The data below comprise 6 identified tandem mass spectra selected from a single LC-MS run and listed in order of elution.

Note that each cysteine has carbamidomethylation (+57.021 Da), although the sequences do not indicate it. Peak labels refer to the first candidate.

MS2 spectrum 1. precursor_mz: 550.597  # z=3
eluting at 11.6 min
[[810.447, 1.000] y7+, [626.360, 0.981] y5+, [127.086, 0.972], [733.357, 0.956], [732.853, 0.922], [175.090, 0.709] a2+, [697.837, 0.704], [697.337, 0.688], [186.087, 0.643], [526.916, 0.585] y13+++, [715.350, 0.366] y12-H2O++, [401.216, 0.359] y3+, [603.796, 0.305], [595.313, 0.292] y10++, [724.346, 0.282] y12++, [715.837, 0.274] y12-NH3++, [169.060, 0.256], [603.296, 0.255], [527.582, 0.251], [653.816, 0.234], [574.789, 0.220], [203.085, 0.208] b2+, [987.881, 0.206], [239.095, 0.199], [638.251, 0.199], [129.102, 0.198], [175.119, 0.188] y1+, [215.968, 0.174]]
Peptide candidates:
1. AMEEHNQPSPKPER (confidence 90%)

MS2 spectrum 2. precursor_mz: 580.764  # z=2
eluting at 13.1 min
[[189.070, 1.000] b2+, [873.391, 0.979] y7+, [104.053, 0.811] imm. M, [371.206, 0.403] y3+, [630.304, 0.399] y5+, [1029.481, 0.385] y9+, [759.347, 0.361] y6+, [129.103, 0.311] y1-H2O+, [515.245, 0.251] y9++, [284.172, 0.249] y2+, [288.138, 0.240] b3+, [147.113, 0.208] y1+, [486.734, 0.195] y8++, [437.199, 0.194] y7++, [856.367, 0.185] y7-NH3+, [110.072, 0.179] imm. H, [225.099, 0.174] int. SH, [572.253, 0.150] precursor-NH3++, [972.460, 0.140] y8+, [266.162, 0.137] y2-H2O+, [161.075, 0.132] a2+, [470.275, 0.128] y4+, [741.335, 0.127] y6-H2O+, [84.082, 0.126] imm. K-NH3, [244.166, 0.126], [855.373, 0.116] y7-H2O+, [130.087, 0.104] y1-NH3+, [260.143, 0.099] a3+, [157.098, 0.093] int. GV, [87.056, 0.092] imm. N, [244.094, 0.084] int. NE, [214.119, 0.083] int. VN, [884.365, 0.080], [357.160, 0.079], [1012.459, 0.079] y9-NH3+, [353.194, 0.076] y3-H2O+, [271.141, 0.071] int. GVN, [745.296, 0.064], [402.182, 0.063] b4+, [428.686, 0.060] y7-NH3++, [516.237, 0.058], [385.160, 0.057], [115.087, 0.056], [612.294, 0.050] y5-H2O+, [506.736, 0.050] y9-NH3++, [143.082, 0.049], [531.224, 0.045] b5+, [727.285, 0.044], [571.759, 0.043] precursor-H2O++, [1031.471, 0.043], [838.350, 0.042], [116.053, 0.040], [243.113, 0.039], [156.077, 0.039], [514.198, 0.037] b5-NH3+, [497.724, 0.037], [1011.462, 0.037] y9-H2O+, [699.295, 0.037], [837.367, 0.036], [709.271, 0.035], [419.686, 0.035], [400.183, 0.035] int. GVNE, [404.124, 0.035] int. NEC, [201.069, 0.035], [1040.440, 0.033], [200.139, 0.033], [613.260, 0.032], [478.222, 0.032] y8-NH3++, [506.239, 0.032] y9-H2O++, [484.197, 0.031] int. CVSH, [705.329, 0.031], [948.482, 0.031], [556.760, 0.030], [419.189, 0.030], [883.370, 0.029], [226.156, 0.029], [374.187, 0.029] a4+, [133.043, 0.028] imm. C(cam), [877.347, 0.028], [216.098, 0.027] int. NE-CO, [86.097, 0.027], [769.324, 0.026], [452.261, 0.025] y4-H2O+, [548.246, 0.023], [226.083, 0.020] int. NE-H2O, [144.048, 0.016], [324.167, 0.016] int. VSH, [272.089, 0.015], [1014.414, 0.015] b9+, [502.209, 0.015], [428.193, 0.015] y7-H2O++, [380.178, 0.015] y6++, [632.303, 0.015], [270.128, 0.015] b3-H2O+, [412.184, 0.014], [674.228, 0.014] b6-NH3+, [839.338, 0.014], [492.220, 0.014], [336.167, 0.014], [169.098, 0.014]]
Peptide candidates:
1. MGVNECVSHK (confidence 99%)

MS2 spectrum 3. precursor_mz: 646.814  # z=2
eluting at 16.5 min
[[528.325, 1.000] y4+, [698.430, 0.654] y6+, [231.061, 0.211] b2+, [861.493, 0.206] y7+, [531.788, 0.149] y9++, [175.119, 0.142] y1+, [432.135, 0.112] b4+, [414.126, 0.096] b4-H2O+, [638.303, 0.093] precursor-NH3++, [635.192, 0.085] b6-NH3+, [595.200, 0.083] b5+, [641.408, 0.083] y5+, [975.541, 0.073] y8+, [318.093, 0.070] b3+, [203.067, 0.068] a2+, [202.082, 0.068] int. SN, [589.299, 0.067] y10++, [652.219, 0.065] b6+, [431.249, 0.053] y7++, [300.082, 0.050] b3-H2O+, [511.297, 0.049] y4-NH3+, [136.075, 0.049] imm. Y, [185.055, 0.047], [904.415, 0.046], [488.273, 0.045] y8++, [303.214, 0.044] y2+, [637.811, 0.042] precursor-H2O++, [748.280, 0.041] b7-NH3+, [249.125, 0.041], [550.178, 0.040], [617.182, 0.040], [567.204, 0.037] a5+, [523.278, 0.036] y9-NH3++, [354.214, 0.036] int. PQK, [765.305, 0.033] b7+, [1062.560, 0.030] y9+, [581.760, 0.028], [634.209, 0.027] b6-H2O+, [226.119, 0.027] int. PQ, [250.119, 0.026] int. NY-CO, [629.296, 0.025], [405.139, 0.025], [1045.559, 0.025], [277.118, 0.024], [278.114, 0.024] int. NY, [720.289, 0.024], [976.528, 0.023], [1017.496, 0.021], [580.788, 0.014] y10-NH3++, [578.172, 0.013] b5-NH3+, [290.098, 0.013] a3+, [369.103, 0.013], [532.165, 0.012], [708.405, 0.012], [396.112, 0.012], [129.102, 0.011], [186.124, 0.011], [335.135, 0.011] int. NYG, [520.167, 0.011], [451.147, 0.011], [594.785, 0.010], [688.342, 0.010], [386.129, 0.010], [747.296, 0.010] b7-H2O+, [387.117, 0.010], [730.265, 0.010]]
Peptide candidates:
1. DDSNYGIPQKR (confidence 99%)

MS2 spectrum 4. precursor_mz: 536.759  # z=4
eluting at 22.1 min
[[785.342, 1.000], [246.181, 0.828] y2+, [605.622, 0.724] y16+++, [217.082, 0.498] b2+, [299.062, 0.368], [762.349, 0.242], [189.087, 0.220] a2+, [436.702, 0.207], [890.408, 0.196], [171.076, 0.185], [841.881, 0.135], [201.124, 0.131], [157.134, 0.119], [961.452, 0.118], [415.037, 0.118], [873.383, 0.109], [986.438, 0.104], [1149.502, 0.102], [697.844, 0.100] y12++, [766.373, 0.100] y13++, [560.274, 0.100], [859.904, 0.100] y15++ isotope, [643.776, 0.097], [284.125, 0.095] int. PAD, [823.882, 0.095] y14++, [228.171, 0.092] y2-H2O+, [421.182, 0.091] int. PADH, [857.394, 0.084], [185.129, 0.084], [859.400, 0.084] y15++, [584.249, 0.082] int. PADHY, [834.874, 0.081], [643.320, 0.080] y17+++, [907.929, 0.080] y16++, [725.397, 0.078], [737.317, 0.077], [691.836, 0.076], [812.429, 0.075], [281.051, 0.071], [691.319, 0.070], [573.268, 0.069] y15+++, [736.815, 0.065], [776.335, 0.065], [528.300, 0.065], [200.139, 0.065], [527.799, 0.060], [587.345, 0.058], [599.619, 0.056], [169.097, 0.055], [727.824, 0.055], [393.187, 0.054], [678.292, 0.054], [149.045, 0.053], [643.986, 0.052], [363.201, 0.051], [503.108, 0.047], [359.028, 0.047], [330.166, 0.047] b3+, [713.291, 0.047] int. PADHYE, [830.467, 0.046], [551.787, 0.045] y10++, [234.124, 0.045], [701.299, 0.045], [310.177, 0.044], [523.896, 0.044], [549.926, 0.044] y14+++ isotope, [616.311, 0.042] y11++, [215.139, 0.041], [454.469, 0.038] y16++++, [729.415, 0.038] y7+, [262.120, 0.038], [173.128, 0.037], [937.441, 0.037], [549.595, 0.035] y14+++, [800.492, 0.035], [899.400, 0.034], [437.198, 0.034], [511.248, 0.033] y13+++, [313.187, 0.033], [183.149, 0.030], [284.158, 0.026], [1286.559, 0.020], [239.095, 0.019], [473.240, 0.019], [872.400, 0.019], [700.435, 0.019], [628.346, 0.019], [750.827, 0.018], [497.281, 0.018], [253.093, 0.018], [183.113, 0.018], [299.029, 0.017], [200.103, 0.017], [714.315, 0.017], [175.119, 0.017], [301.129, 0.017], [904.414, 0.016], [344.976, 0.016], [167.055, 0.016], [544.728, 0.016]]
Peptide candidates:
1. TDIPADHYEGCRPATVDVK (confidence 99%)

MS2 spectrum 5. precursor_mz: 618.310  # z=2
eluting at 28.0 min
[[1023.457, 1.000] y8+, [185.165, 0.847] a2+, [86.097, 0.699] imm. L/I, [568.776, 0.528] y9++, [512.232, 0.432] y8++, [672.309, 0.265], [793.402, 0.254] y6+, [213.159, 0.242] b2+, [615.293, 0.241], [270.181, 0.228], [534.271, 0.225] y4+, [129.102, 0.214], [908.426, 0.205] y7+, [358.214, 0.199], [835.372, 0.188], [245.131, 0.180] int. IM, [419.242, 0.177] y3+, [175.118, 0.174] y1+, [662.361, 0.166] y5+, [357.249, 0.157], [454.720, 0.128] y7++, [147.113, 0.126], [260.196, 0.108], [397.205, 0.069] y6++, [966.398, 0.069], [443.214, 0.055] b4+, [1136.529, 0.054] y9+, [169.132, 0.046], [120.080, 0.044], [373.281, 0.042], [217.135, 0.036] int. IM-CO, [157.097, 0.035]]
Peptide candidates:
1. VIDDMKDIMR (confidence 99%)
Likely also present: GVLMYGPPGCGK (2+), giving y1+ (147.113), b2+ (157.097), b3+ (270.181), y6+ (615.293), y7+ (672.309), y8+ (835.372)

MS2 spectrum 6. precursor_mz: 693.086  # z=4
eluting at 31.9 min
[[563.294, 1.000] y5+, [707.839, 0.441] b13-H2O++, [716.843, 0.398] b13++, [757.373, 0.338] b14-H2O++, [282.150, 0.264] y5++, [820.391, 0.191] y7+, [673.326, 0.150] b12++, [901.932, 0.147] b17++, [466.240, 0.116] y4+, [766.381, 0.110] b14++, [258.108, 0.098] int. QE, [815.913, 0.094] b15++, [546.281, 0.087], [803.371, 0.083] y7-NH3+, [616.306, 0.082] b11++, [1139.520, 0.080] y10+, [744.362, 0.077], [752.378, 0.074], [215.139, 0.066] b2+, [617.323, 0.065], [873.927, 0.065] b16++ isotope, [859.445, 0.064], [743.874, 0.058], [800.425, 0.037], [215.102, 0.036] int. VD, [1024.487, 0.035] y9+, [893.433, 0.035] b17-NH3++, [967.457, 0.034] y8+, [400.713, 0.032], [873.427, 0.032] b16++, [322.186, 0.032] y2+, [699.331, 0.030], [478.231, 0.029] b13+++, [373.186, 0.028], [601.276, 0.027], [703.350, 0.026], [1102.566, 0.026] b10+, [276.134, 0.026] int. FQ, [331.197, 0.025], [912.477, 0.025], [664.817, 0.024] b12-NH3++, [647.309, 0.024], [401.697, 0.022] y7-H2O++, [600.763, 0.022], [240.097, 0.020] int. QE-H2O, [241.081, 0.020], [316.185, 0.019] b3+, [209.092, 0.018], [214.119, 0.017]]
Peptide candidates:
1. TITVVHHANEENSVVDGFQEPGSFR (confidence 99%)

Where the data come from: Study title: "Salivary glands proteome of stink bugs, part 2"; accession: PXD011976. Biological source: Nezara viridula. Sample conditions: material: salivary glands; sex and stage: mature female; extract: soluble protein extract, trypsin digest. Enzyme used for proteolysis: trypsin. For these measurements the instrument was Q Exactive Plus.